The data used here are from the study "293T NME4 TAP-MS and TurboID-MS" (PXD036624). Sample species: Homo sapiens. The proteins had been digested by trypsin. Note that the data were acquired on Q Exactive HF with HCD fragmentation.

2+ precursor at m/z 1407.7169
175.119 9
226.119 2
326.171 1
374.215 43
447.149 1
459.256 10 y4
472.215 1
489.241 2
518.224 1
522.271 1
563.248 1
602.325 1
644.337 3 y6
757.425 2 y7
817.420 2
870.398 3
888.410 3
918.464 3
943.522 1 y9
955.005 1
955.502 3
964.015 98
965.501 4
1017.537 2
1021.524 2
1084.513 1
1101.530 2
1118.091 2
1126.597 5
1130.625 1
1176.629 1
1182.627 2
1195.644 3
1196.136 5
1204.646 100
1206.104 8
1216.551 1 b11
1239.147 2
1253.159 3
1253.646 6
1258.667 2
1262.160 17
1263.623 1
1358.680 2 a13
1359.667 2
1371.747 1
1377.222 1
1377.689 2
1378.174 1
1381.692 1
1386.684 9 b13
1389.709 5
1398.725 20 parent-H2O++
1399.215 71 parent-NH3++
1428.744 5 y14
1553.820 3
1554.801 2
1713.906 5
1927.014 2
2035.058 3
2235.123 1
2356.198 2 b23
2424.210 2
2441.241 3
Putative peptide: IRAEAMQEASEAVPSGMLSVLGQPQSK [0.60]
Precursor neutral mass: 2813.419 Da